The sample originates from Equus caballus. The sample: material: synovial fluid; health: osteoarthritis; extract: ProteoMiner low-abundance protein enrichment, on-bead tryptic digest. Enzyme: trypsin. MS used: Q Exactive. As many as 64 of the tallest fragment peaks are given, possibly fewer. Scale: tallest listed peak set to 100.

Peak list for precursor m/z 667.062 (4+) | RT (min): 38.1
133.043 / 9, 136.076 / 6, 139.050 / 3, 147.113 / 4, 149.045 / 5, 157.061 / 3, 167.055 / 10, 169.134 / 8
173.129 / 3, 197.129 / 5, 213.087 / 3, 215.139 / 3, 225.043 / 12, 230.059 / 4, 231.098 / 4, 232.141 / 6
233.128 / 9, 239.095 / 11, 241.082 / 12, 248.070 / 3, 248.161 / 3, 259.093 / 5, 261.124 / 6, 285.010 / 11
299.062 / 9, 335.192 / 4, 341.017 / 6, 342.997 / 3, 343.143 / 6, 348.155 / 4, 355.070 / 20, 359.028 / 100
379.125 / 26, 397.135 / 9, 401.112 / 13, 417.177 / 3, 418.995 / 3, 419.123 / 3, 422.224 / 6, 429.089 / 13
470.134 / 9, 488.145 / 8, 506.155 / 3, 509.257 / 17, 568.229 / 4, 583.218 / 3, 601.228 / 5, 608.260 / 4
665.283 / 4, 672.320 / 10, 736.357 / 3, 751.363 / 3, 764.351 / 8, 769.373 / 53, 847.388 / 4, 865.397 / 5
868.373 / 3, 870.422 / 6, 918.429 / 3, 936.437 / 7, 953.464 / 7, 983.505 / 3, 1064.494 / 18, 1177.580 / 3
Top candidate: EEC[Carbamidomethyl]SIPVC[Carbamidomethyl]GGHGVTAQLTPYSSSTK (confidence 0.99)
Modified residues: carbamidomethylation on C3 and carbamidomethylation on C8
Chemical formula: C111H177N31O41S2
Monoisotopic mass: 2664.2160 Da
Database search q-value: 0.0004
Neutral mass: 2664.219 Da
Order not shown by the fragments: I5-Q16
Matched peaks:
133.043 / 9 "C(cam) immonium", 136.076 / 6 "Y immonium", 139.050 / 3 "?", 147.113 / 4 "y1", 149.045 / 5 "?", 157.061 / 3 "?", 167.055 / 10 "?", 169.134 / 8 "?"
173.129 / 3 "?", 197.129 / 5 "?", 213.087 / 3 "?", 215.139 / 3 "?", 225.043 / 12 "?", 230.059 / 4 "?", 231.098 / 4 "a2", 232.141 / 6 "?"
233.128 / 9 "?", 239.095 / 11 "?", 241.082 / 12 "b2-H2O", 248.070 / 3 "?", 248.161 / 3 "y2", 259.093 / 5 "b2", 261.124 / 6 "?", 285.010 / 11 "?"
299.062 / 9 "?", 335.192 / 4 "y3", 341.017 / 6 "?", 342.997 / 3 "?", 343.143 / 6 "?", 348.155 / 4 "internal PYS", 355.070 / 20 "?", 359.028 / 100 "?"
379.125 / 26 "?", 397.135 / 9 "?", 401.112 / 13 "b3-H2O", 417.177 / 3 "?", 418.995 / 3 "?", 419.123 / 3 "b3", 422.224 / 6 "y4", 429.089 / 13 "?"
470.134 / 9 "?", 488.145 / 8 "b4-H2O", 506.155 / 3 "b4", 509.257 / 17 "y5", 568.229 / 4 "?", 583.218 / 3 "?", 601.228 / 5 "b5-H2O", 608.260 / 4 "internal PVC[Carbamidomethyl]GGH"
665.283 / 4 "?", 672.320 / 10 "y6", 736.357 / 3 "?", 751.363 / 3 "y7-H2O", 764.351 / 8 "?", 769.373 / 53 "y7", 847.388 / 4 "?", 865.397 / 5 "?"
868.373 / 3 "?", 870.422 / 6 "y8", 918.429 / 3 "?", 936.437 / 7 "?", 953.464 / 7 "?", 983.505 / 3 "y9", 1064.494 / 18 "?", 1177.580 / 3 "?"